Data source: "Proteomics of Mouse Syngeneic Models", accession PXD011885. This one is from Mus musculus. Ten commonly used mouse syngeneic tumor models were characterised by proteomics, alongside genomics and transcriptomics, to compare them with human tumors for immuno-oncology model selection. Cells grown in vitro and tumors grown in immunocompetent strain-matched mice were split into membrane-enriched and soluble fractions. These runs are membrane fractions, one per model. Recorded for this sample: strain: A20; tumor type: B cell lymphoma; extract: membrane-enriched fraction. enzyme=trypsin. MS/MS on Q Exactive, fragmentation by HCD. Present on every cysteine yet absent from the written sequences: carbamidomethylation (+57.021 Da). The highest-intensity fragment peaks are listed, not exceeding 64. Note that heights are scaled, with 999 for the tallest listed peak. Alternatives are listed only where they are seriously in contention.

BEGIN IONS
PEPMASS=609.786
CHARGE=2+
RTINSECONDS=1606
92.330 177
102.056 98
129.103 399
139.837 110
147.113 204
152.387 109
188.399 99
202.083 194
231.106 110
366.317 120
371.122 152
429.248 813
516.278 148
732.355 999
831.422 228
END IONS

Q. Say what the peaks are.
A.
* 147.113 = y1 +K
* 429.248 = y5
* 516.278 = y6 +S
* 732.355 = y8 +SE
* 831.422 = y9 +V
* 202.083 = b2 +SN
* 129.103 = y1-H2O
* 371.122 = b4-NH3
* 231.106 = a3
* 102.056 = imm E

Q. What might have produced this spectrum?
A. SNGEVSESPGAGK (prob. 0.99)

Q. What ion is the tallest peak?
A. The m/z 732.355 peak is y8, meaning the last 8 residues (SESPGAGK), charge 1+.

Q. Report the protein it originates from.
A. Bromodomain PHD finger transcription factor (Bptf, A2A654), residues 768 to 780.

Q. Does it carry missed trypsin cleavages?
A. It has none.